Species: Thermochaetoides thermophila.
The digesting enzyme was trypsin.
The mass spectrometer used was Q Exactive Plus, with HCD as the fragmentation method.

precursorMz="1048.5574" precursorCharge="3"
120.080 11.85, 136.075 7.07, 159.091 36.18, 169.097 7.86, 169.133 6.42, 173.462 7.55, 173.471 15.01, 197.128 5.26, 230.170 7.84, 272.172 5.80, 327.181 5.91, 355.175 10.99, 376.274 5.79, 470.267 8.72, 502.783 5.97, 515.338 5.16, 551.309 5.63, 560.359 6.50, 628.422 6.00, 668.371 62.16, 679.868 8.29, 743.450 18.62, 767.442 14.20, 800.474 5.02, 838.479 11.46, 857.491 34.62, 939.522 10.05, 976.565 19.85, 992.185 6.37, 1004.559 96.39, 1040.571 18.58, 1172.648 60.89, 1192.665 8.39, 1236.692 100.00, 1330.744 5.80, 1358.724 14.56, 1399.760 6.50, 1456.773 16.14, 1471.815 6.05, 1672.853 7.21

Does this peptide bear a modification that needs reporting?
Yes, a TMT 6/10/11-plex tag on the N-terminus.

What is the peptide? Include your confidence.
- [TMT6plex]-VSVLDGGFPAWLSEGYPVTTAVPTPTPR: 99%

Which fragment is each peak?
272.172 is y2; 470.267 is y4; 668.371 is y6; 767.442 is y7; 838.479 is y8; 939.522 is y9; 1040.571 is y10; 1236.692 is y12; 1399.760 is y13; 1456.773 is y14; 1672.853 is y16; 515.338 is b3; 628.422 is b4; 743.450 is b5; 800.474 is b6; 857.491 is b7; 1004.559 is b8; 1172.648 is b10; 1358.724 is b11; 1471.815 is b12; 976.565 is a8; 169.097 is internal-PA; 169.133 is internal-PV-CO; 197.128 is internal-PV; 355.175 is internal-PAW; 120.080 is immonium F; 136.075 is immonium Y; 159.091 is immonium W; 230.170 is whole tag

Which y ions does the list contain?
y2, y4, y6, y7, y8, y9, y10, y12, y13, y14 and y16.

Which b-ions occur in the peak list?
b3, b4, b5, b6, b7, b8, b10, b11 and b12.

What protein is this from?
Rhodanese domain-containing protein (CTHT_0072010, G0SFT0, Chaetomium thermophilum), residues 164 to 191.

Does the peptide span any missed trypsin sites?
Missed sites: 0.